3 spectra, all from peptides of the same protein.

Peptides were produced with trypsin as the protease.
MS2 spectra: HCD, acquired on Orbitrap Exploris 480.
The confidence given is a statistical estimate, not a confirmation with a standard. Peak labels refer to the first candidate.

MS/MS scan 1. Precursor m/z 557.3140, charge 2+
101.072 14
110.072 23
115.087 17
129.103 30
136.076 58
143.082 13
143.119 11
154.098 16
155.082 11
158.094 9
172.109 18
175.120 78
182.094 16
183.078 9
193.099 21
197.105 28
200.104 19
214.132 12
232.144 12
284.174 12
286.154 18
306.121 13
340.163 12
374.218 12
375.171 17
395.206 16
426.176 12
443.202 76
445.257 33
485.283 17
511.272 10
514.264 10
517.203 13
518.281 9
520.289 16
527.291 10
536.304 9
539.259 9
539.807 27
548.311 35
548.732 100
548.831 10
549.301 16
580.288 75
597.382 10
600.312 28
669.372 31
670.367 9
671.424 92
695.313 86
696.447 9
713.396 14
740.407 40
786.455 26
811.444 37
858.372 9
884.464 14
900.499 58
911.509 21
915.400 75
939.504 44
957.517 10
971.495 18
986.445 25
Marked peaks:
- 175.120: y1
- 374.218: y3
- 445.257: y4
- 671.424: y6
- 786.455: y7
- 900.499: y8
- 214.132: b2
- 443.202: b4
- 669.372: b6
- 740.407: b7
- 811.444: b8
- 939.504: b9
- 158.094: y1-NH3
- 286.154: y2-NH3
- 520.289: y9-NH3(2+)
- 197.105: b2-NH3
- 426.176: b4-NH3
- 539.259: b5-NH3
- 911.509: a9
- 548.311: prec-H2O(2+)
- 115.087: int. AA-CO
- 143.082: int. AA
- 101.072: Q immonium
Putative peptide: GRNDLLAAQR
Match confidence: 99%
Looks chimeric with: QAGYDGQYGR/2 at m/z 557.75, with b2 200.104, y2 232.144, y3 395.206, y5 580.288, y6 695.313, y8 915.400, y9 986.445

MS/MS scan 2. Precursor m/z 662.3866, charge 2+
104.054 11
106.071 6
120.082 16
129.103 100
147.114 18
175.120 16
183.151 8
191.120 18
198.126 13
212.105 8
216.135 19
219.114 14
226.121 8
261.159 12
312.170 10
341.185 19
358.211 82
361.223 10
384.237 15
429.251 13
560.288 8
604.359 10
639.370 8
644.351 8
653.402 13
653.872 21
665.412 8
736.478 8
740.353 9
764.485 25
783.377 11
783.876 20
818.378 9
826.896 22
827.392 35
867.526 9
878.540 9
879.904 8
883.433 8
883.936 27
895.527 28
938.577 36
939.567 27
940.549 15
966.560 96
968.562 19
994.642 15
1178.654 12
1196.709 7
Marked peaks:
- 147.114: y1
- 261.159: y2
- 358.211: y3
- 429.251: y4
- 560.288: y5
- 940.549: y9
- 384.237: b3
- 665.412: b6
- 764.485: b7
- 895.527: b8
- 966.560: b9
- 129.103: y1-H2O
- 341.185: y3-NH3
- 867.526: a8
- 653.872: prec-NH3(2+)
- 104.054: M immonium
Putative peptide: LNRPALVMAPNK
Match confidence: 99%

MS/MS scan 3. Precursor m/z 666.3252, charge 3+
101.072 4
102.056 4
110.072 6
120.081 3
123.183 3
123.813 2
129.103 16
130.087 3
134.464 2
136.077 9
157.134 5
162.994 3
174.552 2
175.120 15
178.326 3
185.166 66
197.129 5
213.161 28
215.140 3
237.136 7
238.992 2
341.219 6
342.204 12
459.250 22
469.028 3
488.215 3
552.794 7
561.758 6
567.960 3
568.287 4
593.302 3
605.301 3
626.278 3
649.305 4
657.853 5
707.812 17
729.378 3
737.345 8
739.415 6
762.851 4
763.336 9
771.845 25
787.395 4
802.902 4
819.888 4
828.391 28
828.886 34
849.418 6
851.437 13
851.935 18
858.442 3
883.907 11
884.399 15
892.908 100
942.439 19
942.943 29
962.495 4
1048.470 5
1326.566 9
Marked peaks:
- 175.120: y1
- 459.250: y3
- 737.345: y5
- 561.758: y8(2+)
- 626.278: y9(2+)
- 707.812: y10(2+)
- 771.845: y11(2+)
- 828.391: y12(2+)
- 892.908: y13(2+)
- 942.439: y14(2+)
- 213.161: b2
- 342.204: b3
- 762.851: y11-H2O(2+)
- 763.336: y11-NH3(2+)
- 819.888: y12-NH3(2+)
- 883.907: y13-H2O(2+)
- 884.399: y13-NH3(2+)
- 729.378: b6-NH3
- 858.442: b7-NH3
- 185.166: a2
- 101.072: Q immonium
- 102.056: E immonium
- 110.072: H immonium
- 120.081: F immonium
- 136.077: Y immonium
- 828.886: y12(2+) 13C
- 942.943: y14(2+) 13C
Putative peptide: LVEIQYERNDYDFHR
Match confidence: 99%

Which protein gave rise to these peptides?
UvrABC system protein B (uvrB, A0A4P6HKY5, Solidesulfovibrio carbinolicus).

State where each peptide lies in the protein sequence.
LNRPALVMAPNK (54-65), LVEIQYERNDYDFHR (174-188), GRNDLLAAQR (274-283).

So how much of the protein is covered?
Covered residues: 37/685 (5%).